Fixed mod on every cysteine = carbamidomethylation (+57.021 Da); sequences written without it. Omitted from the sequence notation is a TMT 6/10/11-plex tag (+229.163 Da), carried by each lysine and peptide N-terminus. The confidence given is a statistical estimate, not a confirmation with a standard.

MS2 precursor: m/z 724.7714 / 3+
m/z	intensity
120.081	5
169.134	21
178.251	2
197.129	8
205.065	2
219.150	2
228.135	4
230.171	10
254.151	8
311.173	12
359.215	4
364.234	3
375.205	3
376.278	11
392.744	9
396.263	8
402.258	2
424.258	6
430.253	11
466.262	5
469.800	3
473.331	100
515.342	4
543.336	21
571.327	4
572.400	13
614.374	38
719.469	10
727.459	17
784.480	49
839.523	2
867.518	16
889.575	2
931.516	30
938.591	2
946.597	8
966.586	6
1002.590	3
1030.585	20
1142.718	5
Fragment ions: 120.081 imm F, 169.134 internal VP-CO, 197.129 internal VP, 205.065 internal GM[Oxidation], 228.135 internal GGL, 230.171 intact tag, 254.151 internal PVG, 311.173 internal PVGG, 359.215 b1, 375.205 internal GGLF, 376.278 y1, 402.258 a2, 424.258 internal PVGGL, 430.253 b2, 473.331 y2, 515.342 a3, 543.336 b3, 571.327 internal PVGGLF, 572.400 y3, 614.374 b4, 719.469 y4, 727.459 b5, 784.480 b6, 867.518 b7-CH4SO, 889.575 y6, 931.516 b7, 946.597 y7, 966.586 b8-CH4SO, 1002.590 a8, 1030.585 b8, 1142.718 y9
Top candidate: EAIALGM[Oxidation]VPVGGLFVPK
ID confidence: confident, 99%
Modified residues: oxidation on M7; Chemical formula: C96[13C]8H172N20[15N]2O25S; Monoisotopic mass: 2171.2794 Da; Precursor error: +6.0 ppm; Share of listed intensity explained: 93%; Backbone bonds with an ion: 14 of 16; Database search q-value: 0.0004; Source protein: Threonine synthase (Dhaf_3053, B8G015); Protein positions: 17-33; Protein's organism: Desulfitobacterium hafniense

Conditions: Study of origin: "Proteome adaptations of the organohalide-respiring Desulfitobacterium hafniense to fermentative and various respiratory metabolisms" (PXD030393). The specimen is from Desulfitobacterium hafniense DCB-2. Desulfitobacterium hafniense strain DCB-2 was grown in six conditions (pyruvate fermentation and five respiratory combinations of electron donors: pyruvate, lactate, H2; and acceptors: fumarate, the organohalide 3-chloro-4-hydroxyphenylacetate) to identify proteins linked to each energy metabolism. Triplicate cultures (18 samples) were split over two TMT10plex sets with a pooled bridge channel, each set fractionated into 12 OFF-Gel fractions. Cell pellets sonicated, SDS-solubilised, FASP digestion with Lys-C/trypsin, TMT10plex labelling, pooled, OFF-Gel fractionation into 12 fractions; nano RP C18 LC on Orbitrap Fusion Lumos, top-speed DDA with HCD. Conditions of this sample: strain: DCB-2; material: cells; extract: OFF-Gel peptide fraction; fraction: 06. enzyme=trypsin. Note that the data were acquired on Orbitrap Fusion Lumos with HCD fragmentation.